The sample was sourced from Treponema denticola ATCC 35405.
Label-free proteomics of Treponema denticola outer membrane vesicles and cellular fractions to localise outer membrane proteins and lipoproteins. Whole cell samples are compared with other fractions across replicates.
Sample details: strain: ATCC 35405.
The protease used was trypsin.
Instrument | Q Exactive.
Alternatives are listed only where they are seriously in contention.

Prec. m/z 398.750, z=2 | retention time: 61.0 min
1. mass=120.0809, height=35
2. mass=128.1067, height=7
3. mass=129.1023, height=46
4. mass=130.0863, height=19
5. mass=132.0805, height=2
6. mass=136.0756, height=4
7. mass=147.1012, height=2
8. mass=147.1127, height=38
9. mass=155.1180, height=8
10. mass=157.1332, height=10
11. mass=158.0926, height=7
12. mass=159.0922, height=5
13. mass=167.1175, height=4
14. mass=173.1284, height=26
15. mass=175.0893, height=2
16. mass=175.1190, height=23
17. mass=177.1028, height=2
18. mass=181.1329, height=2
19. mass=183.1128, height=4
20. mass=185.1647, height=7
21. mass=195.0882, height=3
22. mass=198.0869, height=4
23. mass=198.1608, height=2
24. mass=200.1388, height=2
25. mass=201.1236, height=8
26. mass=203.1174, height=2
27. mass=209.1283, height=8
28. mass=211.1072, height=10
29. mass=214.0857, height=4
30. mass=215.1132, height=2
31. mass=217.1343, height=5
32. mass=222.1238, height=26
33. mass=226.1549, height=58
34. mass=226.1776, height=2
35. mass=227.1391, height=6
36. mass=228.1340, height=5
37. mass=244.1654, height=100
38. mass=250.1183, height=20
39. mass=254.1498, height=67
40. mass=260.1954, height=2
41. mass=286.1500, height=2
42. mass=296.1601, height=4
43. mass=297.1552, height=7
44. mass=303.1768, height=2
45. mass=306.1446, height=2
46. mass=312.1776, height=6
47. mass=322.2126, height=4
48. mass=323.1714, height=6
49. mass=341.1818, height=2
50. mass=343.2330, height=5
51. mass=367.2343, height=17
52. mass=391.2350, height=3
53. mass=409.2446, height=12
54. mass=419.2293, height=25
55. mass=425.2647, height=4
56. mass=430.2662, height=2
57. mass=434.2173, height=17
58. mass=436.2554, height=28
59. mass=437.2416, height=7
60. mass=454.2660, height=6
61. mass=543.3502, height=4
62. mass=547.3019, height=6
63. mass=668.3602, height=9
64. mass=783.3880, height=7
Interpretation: (+26)-LNLSVPK
Probability: 90%
Competing matches: none in contention
Mods: an acetaldehyde adduct on the N-terminus
Intensity explained: 58%
Bond coverage: 5 of 6
Measured neutral mass: 795.485 Da
Assignments:
y_2 244.17
b_2 254.15
a_2 226.15
y_1-H2O 129.10
y_1 147.11
b_4-H2O 436.26
internal LS-CO 173.13
y_1-NH3 130.09
b_3 367.23
internal LS 201.12
b_4-NH3 437.24
b_4 454.27
y_2-NH3 227.14
internal NL 228.13
y_3 343.23
y_5 543.35
internal LS-H2O 183.11
y_4 430.27
internal NL-CO 200.14